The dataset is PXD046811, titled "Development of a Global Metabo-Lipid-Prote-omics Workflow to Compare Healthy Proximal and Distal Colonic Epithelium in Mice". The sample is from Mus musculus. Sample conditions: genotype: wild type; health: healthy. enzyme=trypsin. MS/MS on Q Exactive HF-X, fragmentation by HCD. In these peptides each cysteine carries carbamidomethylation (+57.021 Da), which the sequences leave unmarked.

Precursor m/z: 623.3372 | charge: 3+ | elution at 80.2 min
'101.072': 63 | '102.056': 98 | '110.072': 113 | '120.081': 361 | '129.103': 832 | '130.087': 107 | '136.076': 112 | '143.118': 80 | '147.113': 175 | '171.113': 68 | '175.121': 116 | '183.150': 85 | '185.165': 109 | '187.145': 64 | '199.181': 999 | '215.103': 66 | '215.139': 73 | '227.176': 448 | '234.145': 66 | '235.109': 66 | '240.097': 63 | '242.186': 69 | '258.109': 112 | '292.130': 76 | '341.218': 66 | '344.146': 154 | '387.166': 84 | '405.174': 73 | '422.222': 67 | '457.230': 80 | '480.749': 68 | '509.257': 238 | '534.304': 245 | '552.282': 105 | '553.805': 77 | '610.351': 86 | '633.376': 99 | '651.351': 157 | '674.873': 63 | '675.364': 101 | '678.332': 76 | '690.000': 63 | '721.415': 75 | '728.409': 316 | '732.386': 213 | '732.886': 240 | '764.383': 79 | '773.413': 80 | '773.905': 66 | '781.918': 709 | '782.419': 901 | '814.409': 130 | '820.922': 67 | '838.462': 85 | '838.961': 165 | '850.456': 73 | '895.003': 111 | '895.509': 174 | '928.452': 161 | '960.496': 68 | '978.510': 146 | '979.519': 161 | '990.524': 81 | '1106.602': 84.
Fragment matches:
y1-H2O	129.10
immonium F	120.08
y1	147.11
y9	979.52
immonium H	110.07
y1-NH3	130.09
y14(2+)	764.38
y12(2+)	678.33
y2-H2O	242.19
y15(2+)	820.92
Assignment: KVITAFNDGLN(-nh3)HLDSLK
Match confidence: 0.35
Observed mass: 1866.990 Da